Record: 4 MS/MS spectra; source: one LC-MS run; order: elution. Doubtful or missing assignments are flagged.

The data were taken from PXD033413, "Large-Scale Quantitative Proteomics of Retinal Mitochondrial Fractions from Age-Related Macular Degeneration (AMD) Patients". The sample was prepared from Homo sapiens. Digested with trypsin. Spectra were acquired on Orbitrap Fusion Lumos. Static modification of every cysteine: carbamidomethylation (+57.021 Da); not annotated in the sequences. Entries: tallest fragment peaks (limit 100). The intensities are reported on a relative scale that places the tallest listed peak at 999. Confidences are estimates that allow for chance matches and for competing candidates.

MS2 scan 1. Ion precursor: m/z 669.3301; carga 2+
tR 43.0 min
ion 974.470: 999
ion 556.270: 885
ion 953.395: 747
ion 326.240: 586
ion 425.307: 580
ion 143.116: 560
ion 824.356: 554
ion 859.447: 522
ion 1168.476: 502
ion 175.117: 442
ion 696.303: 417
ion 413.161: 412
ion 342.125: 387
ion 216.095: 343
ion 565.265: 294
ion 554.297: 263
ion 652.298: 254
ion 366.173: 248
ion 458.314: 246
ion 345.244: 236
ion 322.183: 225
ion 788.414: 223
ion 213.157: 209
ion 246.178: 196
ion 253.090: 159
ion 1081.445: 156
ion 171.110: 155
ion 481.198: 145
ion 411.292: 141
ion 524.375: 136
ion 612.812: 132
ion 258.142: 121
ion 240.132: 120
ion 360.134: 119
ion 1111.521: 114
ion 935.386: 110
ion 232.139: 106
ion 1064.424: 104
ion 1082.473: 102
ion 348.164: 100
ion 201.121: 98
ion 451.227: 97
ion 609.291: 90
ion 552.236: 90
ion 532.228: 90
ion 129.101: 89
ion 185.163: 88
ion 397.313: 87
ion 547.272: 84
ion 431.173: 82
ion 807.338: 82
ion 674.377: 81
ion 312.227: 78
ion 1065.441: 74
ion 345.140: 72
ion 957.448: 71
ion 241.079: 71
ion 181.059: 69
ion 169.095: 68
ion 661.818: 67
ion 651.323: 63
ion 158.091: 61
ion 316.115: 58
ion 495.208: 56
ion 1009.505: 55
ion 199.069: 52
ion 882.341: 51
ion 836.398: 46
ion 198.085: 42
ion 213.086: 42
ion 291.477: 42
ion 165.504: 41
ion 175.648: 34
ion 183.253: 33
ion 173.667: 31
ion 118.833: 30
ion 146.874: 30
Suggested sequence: no peptide assigned

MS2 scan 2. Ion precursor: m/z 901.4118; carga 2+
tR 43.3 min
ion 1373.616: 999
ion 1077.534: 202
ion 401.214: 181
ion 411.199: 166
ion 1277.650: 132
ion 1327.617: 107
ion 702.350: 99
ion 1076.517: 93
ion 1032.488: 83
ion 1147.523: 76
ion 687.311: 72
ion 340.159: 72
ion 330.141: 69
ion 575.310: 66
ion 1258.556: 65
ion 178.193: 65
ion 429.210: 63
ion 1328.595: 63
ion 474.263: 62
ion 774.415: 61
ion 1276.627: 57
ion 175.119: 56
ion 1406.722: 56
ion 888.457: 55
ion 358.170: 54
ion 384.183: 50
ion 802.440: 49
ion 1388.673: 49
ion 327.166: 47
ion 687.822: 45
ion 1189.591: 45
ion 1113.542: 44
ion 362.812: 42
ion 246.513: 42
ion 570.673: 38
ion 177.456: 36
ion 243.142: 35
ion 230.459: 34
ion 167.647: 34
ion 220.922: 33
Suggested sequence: not identified

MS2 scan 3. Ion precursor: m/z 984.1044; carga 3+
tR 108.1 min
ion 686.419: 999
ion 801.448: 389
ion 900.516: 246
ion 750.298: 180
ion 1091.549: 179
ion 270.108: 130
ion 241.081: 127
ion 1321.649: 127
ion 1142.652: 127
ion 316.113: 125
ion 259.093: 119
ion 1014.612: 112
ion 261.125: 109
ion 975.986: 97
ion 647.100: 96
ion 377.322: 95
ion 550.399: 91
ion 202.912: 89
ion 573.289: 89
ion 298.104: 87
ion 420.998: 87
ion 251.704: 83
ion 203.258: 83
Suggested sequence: unknown

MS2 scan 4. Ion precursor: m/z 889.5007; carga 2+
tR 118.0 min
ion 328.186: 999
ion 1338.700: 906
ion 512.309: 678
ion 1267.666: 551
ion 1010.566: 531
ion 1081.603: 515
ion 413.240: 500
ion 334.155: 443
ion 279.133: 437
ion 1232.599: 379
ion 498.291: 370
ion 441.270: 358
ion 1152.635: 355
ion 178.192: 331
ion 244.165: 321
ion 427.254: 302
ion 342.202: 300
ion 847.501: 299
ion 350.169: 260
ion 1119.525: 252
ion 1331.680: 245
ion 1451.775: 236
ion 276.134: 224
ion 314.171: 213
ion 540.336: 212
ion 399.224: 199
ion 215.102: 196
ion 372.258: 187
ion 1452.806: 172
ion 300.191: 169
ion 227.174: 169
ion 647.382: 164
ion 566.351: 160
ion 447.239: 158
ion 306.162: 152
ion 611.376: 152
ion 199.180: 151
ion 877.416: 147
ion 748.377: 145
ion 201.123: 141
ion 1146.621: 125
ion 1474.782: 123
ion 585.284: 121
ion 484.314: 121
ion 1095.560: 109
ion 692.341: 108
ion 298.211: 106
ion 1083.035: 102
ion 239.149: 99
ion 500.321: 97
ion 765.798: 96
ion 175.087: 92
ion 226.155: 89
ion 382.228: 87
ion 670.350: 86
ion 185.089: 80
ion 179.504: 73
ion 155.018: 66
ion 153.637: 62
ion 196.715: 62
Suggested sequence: no peptide assigned
Several fragments fit a peptide of similar m/z: VDIIADAAYSIFQKPK, charge 2, m/z 889.99; its peaks: b2 215.102, y2 244.165, b3 328.186, y3 372.258, b4 441.270, y4 500.321, b5 512.309, y7 847.501, y8 1010.566, y9 1081.603, y10 1152.635, y11 1267.666, y12 1338.700